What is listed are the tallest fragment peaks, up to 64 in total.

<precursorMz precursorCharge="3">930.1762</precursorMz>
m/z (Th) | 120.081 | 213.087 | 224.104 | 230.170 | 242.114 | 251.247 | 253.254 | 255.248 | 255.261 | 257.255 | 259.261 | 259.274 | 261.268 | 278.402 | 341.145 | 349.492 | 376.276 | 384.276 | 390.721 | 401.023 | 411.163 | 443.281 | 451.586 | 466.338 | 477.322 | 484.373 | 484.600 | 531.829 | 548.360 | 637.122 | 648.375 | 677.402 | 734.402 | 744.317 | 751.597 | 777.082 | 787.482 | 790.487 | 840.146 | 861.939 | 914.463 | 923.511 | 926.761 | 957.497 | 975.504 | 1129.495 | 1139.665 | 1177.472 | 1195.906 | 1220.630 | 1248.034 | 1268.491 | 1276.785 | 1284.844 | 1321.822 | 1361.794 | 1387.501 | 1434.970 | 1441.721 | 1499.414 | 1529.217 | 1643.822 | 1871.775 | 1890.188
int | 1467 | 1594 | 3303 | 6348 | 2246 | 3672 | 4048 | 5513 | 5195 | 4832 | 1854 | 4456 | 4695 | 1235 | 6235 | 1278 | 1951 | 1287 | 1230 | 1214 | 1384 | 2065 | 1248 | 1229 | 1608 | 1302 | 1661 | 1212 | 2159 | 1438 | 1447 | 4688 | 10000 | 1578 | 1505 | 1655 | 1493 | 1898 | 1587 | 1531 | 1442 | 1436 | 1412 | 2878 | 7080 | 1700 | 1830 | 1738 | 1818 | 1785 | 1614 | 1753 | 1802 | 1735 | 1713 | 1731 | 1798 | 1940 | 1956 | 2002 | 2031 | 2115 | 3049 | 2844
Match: (tmt)-VGGFGSPGSIAASEIPDQVIEATK(tmt), strong, 90%
Mods: a TMT 6/10/11-plex tag on the N-terminus and a TMT 6/10/11-plex tag on K24; Formula: C118[13C]8H204N28[15N]2O40; Share of listed intensity explained: 34%; Cleavages seen: 8 of 23; Protein: Cystatin domain-containing protein (MGAL_10B014827, A0A8B6GXU9); Protein positions: 16-39; Neutral mass: 2787.507 Da; Termini: one end was not made by the enzyme
What each peak is: 120.081 = F immonium, 224.104 = int GSP-H2O, 230.170 = intact tag, 242.114 = int GSP, 341.145 = int PDQ, 376.276 = y1, 443.281 = b3, 477.322 = y2, 548.360 = y3, 677.402 = y4, 734.402 = b6, 790.487 = y5, 957.497 = b9-H2O, 975.504 = b9

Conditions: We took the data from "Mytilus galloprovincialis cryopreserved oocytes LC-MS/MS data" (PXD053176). Species sampled: Mytilus galloprovincialis. Conditions of this sample: material: oocytes; multiplexed conditions: seawater control, DMSO 1.5 M, ethylene glycol 1.5 M, each cryoprotectant with flash freezing or monitored slow freezing; fraction: 5. Protein cleavage by trypsin. Instrument used: LTQ Orbitrap Elite.